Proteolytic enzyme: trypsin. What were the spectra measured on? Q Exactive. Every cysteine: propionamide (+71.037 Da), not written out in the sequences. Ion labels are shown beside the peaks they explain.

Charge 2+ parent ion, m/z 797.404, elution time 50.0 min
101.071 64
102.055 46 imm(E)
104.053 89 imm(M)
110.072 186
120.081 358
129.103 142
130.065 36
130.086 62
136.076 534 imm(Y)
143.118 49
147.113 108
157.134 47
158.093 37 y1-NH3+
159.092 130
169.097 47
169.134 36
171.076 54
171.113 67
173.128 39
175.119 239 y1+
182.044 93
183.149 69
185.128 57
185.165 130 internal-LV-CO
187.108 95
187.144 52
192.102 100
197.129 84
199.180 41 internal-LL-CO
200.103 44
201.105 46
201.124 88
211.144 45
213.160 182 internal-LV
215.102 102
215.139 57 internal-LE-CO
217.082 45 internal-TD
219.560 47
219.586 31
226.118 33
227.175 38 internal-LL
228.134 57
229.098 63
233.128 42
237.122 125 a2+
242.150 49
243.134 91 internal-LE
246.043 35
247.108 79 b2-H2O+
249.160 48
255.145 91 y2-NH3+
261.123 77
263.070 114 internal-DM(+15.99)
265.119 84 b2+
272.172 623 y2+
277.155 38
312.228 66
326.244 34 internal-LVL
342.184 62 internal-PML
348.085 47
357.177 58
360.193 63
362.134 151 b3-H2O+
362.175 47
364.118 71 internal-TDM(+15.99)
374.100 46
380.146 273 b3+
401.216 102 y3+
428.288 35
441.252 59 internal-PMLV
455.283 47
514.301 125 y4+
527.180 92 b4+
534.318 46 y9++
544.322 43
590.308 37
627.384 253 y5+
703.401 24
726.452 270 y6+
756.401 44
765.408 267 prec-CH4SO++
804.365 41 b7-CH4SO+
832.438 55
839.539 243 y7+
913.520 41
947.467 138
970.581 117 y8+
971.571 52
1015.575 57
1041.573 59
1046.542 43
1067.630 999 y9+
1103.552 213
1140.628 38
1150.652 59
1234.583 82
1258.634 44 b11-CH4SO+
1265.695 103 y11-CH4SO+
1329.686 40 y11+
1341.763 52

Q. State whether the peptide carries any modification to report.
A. Yes, the peptide carries oxidation on M4.

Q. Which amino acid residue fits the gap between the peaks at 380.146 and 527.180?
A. Difference 147.034, in line with methionine (M) with oxidation (residue mass 147.035).

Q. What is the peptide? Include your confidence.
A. YTDM(+15.99)PMLVLLEPR
Reliability: 0.99

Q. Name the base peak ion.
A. The peak at m/z 1067.630 belongs to y9+, i.e. the last 9 residues (PMLVLLEPR), charge 1+.

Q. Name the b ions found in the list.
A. b2, b3 and b4.

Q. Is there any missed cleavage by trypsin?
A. There are none.

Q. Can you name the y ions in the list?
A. y1, y2, y3, y4, y5, y6, y7, y8, y9 and y11.